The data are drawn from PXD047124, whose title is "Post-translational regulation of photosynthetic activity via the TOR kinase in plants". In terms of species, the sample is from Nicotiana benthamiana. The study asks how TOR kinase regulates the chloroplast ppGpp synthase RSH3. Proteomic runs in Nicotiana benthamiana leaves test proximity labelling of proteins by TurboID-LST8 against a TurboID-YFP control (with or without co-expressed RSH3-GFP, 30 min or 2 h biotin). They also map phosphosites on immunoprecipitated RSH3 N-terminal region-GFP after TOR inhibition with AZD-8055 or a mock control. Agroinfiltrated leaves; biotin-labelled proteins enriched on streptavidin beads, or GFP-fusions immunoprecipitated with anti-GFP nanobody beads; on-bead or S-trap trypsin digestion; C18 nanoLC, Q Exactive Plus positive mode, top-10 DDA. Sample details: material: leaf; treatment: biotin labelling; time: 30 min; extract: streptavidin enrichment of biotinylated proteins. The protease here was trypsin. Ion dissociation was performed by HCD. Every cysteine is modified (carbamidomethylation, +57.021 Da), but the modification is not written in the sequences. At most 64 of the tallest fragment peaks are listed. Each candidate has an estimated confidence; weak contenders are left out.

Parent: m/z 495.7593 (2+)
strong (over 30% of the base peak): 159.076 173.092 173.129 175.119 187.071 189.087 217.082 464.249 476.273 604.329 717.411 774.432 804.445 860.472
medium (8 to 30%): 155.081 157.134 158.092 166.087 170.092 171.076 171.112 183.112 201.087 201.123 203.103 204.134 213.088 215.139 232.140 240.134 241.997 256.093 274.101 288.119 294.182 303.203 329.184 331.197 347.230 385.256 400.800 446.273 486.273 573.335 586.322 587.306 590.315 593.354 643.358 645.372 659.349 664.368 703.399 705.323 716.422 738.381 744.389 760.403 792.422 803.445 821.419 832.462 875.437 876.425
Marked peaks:
m/z 159.08: a2
m/z 187.07: b2
m/z 256.09: b3-H2O
m/z 274.10: b3
m/z 329.18: internal-SLQ
m/z 347.23: y3
m/z 476.27: y4
m/z 586.32: y5-H2O
m/z 587.31: y5-NH3
m/z 604.33: y5
m/z 717.41: y6
m/z 804.45: y7
First choice: GESLQESIK
Estimated confidence: 99%
Modified residues: none | Molecular formula: C41H71N11O17 | Calculated mass: 989.5029 Da | Intensity explained: 30% | Bond coverage: 5 of 8 | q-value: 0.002 | Observed mass: 989.504 Da | Residues whose order the peaks leave open: G1-E2, S7-K9